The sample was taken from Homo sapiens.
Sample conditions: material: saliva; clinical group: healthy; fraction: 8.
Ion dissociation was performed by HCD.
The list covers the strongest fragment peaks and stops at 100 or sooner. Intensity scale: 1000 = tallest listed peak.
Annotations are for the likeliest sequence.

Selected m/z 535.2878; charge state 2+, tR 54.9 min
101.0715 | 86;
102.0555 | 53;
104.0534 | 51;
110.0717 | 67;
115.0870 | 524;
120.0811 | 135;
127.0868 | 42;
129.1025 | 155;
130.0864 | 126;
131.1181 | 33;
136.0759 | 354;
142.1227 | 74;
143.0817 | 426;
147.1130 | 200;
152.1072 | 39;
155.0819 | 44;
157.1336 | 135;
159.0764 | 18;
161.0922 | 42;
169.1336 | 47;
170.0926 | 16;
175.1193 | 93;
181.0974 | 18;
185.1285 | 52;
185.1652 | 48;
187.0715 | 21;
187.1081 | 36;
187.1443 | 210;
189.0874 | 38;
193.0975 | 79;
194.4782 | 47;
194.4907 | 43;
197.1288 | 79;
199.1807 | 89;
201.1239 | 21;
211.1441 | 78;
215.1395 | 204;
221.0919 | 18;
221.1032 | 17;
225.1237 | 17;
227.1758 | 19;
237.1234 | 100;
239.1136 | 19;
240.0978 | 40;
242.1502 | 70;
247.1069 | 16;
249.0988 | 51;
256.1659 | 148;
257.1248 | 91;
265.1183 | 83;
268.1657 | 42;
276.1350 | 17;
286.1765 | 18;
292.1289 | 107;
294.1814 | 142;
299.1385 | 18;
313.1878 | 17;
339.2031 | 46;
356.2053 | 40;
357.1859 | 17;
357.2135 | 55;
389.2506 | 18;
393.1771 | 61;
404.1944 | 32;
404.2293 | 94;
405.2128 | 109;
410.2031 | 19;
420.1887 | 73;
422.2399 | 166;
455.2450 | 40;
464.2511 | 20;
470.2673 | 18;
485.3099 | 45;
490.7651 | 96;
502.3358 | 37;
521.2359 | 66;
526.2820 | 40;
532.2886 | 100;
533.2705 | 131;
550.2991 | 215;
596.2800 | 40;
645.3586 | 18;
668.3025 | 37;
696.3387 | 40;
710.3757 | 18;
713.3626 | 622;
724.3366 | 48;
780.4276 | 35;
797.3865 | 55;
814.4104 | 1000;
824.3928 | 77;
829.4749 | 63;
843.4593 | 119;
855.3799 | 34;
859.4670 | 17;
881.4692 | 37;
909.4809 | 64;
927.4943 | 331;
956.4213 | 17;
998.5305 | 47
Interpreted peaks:
y1 +K: 147.11
y2 +F: 294.18
y3 +Q: 422.24
y4 +Q: 550.30
y5 +Y: 713.36
y5(2+): 357.19
y6 +T: 814.41
y7 +L: 927.49
y7(2+): 464.25
y8 +A: 998.53
b2 +AA: 143.08
b3 +L: 256.17
b4 +T: 357.21
y1-18: 129.10
y1-17: 130.09
y3-18: 404.23
y3-17: 405.21
y4-18: 532.29
y4-17: 533.27
y5-17: 696.34
y6-17: 797.39
y7-18: 909.48
y7-18(2+): 455.25
y8-18(2+): 490.77
b4-18: 339.20
a2: 115.09
prec-18(2+): 526.28
internal AL-28: 157.13
internal AL: 185.13
internal LT-28: 187.14
internal LT-18: 197.13
internal LT: 215.14
internal TY-28: 237.12
internal TY-18: 247.11
internal QQ: 257.12
internal TY: 265.12
internal ALT-18: 268.17
internal QF: 276.14
internal ALT: 286.18
internal YQ: 292.13
internal TYQ: 393.18
internal QQF: 404.19
internal YQQ: 420.19
internal TYQQ: 521.24
imm(Q): 101.07
imm(F): 120.08
imm(Y): 136.08
Suggested sequence: AALTYQQFK, confident, 99%
Modified residues: none
Theoretical neutral mass: 1068.5604 Da
Precursor error: +0.6 ppm
Share of listed intensity explained: 76%
From protein: Envoplakin (EVPL, Q92817)
Residues: 748-756
Species: Homo sapiens
Precursor neutral mass: 1068.561 Da